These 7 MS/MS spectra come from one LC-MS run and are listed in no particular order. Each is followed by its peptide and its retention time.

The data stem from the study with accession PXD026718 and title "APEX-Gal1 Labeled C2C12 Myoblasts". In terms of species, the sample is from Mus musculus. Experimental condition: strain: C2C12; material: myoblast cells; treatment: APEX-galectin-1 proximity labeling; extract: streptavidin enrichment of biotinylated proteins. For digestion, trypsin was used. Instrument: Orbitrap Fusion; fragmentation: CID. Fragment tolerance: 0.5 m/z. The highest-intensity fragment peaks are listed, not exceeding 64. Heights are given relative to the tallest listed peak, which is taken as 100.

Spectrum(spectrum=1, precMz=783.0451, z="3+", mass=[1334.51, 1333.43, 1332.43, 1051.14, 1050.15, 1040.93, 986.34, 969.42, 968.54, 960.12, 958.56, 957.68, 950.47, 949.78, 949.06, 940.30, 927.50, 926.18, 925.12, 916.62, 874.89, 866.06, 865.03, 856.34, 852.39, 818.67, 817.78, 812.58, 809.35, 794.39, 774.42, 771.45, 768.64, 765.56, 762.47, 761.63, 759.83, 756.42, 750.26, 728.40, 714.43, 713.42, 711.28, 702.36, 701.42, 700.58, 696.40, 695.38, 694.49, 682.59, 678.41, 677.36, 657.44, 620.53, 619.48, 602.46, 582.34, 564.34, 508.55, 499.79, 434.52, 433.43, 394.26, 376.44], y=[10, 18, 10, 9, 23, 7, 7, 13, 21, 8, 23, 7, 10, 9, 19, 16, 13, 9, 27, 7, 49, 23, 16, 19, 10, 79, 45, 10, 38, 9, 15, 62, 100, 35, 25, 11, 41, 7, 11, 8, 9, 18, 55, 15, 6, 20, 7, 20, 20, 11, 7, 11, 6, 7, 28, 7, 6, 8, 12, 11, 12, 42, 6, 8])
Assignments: y1 +K[TMT6plex] (376.44) | y2 +G (433.43) | y3 +W (619.48) | y7^2 (508.55) | y10^2 +C[Carbamidomethyl]TS (682.59) | y11^2 +G (711.28) | y12^2 +D (768.64) | y13^2 +V (817.78) | y14^2 +L (874.89) | y15^2 +T (925.12) | y16^2 +S (968.54) | y17^2 +Y (1050.15) | y17^3 (700.58) | b6 (713.42) | b7 +V (812.58) | b8 +D (927.50) | b16^2 (865.03) | b18^2 +WG (986.34) | b3-H2O (394.26) | b5-H2O (582.34) | b6-H2O (695.38) | b7-H2O (794.39) | b17-H2O^2 (949.06) | y2 iso1 (434.52) | y3 iso1 (620.53) | b6-H2O iso1 (696.40) | b6 iso1 (714.43)
Sequence: FTYSTLVDGC[Carbamidomethyl]TSHTGTWGK[TMT6plex]
How sure: secure, 99%
Eluted at 112.1 min

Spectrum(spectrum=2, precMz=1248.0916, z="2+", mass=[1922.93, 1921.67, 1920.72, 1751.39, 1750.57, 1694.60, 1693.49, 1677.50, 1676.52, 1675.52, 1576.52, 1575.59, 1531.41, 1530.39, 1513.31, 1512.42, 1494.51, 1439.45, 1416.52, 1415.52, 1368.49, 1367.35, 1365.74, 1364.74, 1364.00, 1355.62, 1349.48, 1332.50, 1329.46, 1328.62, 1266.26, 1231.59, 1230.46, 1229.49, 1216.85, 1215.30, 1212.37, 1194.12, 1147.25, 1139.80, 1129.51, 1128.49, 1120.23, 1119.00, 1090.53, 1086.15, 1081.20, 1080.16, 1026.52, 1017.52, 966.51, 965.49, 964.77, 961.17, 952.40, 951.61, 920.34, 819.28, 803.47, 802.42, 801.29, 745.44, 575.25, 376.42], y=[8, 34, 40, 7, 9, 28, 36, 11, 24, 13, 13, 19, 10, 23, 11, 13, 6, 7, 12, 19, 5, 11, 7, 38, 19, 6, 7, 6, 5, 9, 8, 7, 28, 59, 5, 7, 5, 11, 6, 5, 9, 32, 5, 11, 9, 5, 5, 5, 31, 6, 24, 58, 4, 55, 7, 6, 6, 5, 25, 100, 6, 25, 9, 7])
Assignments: y5 (745.44) | y6 +G (802.42) | y7 +Y (965.49) | y8 +Y (1128.49) | y9 +T (1229.49) | y10 +V (1328.62) | y11 +S (1415.52) | y12 +C[Carbamidomethyl] (1575.59) | y15 +PFT (1920.72) | y15^2 (961.17) | y16^2 +M (1026.52) | y17^2 +Q (1090.53) | b5 (575.25) | b7 +PF (819.28) | b8 +T (920.34) | b9 +C[Carbamidomethyl] (1080.16) | b11 +SV (1266.26) | b12 +T (1367.35) | b13 +Y (1530.39) | b14 +Y (1693.49) | b15 +G (1750.57) | y9-NH3 (1212.37) | y16-H2O^2 (1017.52) | b7-H2O (801.29) | b12-H2O (1349.48) | b13-H2O (1512.42) | b14-H2O (1675.52) | y13 or b14-NH3 (1676.52) | y6 iso1 (803.47) | y7 iso1 (966.51) | y8 iso1 (1129.51) | y9 iso1 (1230.46) | y10 iso1 (1329.46) | b12 iso1 (1368.49) | y11 iso1 (1416.52) | b13-H2O iso1 (1513.31) | b13 iso1 (1531.41) | y12 iso1 (1576.52) | b14 iso1 (1694.60) | b15 iso1 (1751.39) | y15 iso1 (1921.67)
Sequence: SDIQMPFTC[Carbamidomethyl]SVTYYGPSGQK[TMT6plex]
How sure: secure, 99%
Eluted at 138.5 min

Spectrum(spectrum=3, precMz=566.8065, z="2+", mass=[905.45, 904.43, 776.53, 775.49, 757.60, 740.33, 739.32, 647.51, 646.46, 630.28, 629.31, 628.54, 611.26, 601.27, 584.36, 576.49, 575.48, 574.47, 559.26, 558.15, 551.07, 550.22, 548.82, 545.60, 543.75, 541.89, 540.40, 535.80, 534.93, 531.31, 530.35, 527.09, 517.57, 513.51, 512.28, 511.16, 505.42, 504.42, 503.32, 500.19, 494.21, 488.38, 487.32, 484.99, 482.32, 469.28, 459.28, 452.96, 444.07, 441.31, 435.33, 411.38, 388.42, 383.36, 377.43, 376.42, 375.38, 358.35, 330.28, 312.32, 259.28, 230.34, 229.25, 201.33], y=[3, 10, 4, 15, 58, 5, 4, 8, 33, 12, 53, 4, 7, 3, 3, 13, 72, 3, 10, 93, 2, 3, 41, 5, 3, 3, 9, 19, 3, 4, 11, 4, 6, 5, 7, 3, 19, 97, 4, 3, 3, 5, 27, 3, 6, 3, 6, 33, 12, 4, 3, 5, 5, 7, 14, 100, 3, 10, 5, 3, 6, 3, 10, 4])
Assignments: y1 +K[TMT6plex] (376.42) | y2 +Q (504.42) | y3 +A (575.48) | y4 +A (646.46) | y5 +E (775.49) | y6 +E (904.43) | y6^2 (452.96) | b2 +VE (229.25) | b3 +E (358.35) | b4 +E (487.32) | b6 +AA (629.31) | b7 +Q (757.60) | y6-H2O^2 (444.07) | b4-H2O (469.28) | b5-H2O (540.40) | b7-H2O (739.32) | b7-NH3 (740.33) | a2 (201.33) | a3 (330.28) | a5 (530.35) | parent-H2O^2 (558.15) | y1 iso1 (377.43) | b4 iso1 (488.38) | y2 iso1 (505.42) | y3 iso1 (576.49) | b6 iso1 (630.28) | y4 iso1 (647.51) | y5 iso1 (776.53) | y6 iso1 (905.45)
Sequence: VEEEAAQK[TMT6plex]
How sure: secure, 99%
Eluted at 45.0 min

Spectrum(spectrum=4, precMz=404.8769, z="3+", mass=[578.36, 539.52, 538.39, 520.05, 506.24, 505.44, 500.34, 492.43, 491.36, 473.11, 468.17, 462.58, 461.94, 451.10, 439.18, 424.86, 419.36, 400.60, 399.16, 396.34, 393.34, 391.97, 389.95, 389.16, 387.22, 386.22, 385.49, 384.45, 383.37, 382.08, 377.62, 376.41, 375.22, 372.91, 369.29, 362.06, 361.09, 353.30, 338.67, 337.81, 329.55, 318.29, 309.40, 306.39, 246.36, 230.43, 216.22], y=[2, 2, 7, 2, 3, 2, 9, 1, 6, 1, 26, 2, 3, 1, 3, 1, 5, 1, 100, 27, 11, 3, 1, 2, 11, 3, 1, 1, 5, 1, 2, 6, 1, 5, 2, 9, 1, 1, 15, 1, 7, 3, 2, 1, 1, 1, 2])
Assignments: y1 +K[TMT6plex] (376.41) | y2 +D (491.36) | y4^2 +PS (338.67) | b7 (538.39) | b8^2 +P (318.29) | b9^2 +S (362.06) | b10^2 +D (419.36) | parent-H2O^3 (399.16) | y2 iso1 (492.43) | b7 iso1 (539.52)
Sequence: GGHGAASPSDK[TMT6plex]
How sure: probable, 95%
Eluted at 24.4 min

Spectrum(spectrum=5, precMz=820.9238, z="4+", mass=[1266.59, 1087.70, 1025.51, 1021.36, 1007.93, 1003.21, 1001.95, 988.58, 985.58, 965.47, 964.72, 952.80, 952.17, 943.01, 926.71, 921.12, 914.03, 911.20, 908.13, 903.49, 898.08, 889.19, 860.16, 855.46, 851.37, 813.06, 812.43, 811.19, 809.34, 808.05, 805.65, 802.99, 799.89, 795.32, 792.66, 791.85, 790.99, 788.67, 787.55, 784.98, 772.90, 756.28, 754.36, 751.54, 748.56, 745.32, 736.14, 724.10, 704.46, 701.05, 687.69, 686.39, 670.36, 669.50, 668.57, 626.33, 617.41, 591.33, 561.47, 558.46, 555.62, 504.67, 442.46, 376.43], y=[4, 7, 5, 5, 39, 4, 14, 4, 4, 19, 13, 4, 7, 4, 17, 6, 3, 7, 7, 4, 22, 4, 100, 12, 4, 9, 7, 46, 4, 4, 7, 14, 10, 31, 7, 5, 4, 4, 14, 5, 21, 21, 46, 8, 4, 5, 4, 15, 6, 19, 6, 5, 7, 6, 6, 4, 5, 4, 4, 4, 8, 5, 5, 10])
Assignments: y1 +K[TMT6plex] (376.43) | y3 +QG (561.47) | y5 +LI (787.55) | y13^2 (1001.95) | y14^3 +P (701.05) | y15^3 +C[Carbamidomethyl] (754.36) | y17^3 +GL (811.19) | y20^3 +SIF (926.71) | y22^3 +QD (1007.93) | b5 (591.33) | b6 +I (704.46) | b7 +F (851.37) | b6-H2O (686.39) | b13-H2O^2 (772.90) | y18^3 or y11^2 (860.16) | y5 iso1 (788.67)
Sequence: FIQDSIFGLC[Carbamidomethyl]PHM[Oxidation]TEDNK[TMT6plex]DLIQGK[TMT6plex]
How sure: probable, 95%
Eluted at 131.2 min

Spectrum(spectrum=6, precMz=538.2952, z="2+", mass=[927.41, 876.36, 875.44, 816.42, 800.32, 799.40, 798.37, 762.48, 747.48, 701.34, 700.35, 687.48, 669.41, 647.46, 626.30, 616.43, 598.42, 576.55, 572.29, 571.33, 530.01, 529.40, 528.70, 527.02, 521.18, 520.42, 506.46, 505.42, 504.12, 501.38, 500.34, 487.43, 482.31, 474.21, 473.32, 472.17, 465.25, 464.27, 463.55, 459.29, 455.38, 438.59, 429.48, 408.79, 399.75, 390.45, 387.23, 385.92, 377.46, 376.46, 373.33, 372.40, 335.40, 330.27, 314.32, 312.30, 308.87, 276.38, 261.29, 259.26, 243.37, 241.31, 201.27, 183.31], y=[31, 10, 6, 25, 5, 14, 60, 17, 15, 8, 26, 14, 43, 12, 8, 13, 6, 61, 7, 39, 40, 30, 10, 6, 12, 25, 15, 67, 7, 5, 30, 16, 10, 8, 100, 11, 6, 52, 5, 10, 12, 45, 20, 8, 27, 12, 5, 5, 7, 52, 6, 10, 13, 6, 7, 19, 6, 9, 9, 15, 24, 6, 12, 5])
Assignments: y1 +K[TMT6plex] (376.46) | y2 +E (505.42) | y3 +A (576.55) | y4 +A (647.46) | y5 +D (762.48) | y6^2 +L (438.59) | b2 +AE (201.27) | b3 +L (314.32) | b5 +DA (500.34) | b6 +A (571.33) | b7 +E (700.35) | y2-H2O (487.43) | b2-H2O (183.31) | b5-H2O (482.31) | parent-H2O^2 (529.40) | y1 iso1 (377.46) | b5 iso1 (501.38) | y2 iso1 (506.46) | b6 iso1 (572.29) | b7 iso1 (701.34)
Sequence: AELDAAEK[TMT6plex]
How sure: secure, 99%
Eluted at 62.9 min

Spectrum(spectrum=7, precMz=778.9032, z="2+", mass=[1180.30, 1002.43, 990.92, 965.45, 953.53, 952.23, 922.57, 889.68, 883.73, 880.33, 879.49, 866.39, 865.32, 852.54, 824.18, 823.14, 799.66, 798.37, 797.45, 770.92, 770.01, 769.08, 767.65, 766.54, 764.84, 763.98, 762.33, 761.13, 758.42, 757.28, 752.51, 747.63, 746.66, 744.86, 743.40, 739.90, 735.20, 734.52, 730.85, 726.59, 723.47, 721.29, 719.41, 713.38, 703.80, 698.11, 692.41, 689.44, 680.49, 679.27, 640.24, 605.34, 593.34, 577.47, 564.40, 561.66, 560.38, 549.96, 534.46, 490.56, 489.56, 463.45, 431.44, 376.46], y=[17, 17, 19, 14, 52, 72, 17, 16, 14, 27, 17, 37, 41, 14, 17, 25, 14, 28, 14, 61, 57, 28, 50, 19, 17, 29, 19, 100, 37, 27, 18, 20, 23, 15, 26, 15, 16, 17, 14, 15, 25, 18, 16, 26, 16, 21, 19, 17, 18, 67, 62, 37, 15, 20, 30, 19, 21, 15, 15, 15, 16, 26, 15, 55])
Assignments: y1 +K[TMT6plex] (376.46) | y2 +S (463.45) | y3 +T (564.40) | y4 +D (679.27) | y5 +W (865.32) | y6 +S (952.23) | y10^2 (640.24) | y11^2 +F (713.38) | b6 (605.34) | b7 +S (692.41) | parent-H2O^2 (770.01)
Sequence: MFVGGLSWDTSK[TMT6plex]
How sure: secure, 99%
Eluted at 134.3 min